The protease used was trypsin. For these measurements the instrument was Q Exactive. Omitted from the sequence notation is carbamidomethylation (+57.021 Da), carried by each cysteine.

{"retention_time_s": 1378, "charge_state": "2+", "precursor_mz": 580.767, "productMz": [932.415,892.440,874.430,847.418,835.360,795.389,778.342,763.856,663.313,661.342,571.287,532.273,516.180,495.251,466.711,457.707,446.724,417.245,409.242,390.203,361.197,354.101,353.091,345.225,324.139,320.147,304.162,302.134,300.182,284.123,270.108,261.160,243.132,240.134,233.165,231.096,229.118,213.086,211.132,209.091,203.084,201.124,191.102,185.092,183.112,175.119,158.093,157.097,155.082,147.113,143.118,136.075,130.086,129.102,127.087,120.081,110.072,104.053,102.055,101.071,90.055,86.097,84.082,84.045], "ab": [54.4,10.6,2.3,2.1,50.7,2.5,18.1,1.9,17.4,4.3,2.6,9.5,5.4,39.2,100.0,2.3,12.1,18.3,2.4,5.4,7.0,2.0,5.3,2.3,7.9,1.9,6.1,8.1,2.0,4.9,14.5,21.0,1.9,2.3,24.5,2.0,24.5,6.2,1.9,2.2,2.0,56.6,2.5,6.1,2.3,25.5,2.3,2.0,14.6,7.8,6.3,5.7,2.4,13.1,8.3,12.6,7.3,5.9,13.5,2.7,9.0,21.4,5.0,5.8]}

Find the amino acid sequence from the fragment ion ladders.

Precursor neutral mass is 1159.519 Da (m/z 580.767, charge state 2+).

Start at 19.018 (water plus a proton) and follow the y series from the C-terminus:
y1 175.119: +156.101 = R
y2 304.162: +129.043 = E
y3 417.245: +113.083 = L/I
y4 532.273: +115.028 = D
y5 663.313: +131.040 = M
y6 778.342: +115.029 = D
y7 835.360: +57.018 = G
y8 932.415: +97.055 = P
Step from the last y ion to MH+: 228.11 = a mass that would fit D + L/I, or E + V, or M + P

The steps fix {228.11}PGDMDLER, where a mass stands for residues that they leave open. I and L are not distinguished.

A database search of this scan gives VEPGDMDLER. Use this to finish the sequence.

VE weighs 228.111, for the gap of 228.11.
Whole peptide: calculated 1159.518 Da, measured 1159.519.

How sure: 99%
Ion assignments:
mz,ion
84.045,Imm-E-H2O
86.097,Imm-L/I
102.055,Imm-E
104.053,Imm-M
127.087,internal PG-CO
155.082,internal PG
158.093,y1-NH3
175.119,y1
201.124,a2
229.118,b2
243.132,internal LE
270.108,internal PGD
284.123,internal EPG
304.162,y2
417.245,y3
457.707,y8-H2O^2
466.711,y8^2
516.180,internal PGDMD
532.273,y4
663.313,y5
778.342,y6
835.360,y7
932.415,y8